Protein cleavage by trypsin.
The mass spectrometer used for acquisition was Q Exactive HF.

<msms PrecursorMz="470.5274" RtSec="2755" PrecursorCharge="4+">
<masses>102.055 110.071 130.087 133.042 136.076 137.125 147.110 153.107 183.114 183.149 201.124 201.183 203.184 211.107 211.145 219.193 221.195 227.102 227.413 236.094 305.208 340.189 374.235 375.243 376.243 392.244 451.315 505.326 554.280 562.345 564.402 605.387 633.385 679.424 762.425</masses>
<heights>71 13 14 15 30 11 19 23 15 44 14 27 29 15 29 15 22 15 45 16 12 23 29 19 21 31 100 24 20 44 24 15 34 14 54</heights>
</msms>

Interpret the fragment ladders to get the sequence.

The neutral mass of the precursor (m/z 470.5274, 4+) is 1878.080 Da.

y ions read from the C-terminal end; the starting point is water plus a proton (19.018):
y1 451.315: +432.297 = K(+304.21)
y2 564.402: +113.087 = L/I
y3 679.424: +115.022 = D
Intact peptide (MH+) less the final y ion: 1199.66 = a gap, not read here

b series, N-terminal end first, starting from the mass of a proton (1.007):
b1 392.244: +391.237 = S with the terminal +304.21
b2 505.326: +113.082 = L/I
b3 562.345: +57.019 = G
b4 633.385: +71.040 = A
b5 762.425: +129.040 = E

Given the precursor mass, the b ion at 762.425 and the y ion at 679.424 break bonds that are 438.25 apart: a gap, not read here

So far the sequence reads (itraq8)-SLGAE{438.25}DLK(itraq8), with masses in place of the unread parts. L stands for leucine or isoleucine, which have the same mass.

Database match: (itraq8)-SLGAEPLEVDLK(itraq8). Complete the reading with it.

438.25 Da is PLEV, whose residues add up to 438.248.
Total: 1878.092 Da calculated, 1878.080 Da from the precursor.

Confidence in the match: high
Fragment ions: [(451.32, "y1"), (564.40, "y2"), (679.42, "y3"), (392.24, "b1"), (505.33, "b2"), (562.35, "b3"), (633.39, "b4"), (762.43, "b5"), (605.39, "a4"), (554.28, "int PLEVD"), (102.06, "immonium E"), (305.21, "whole tag")]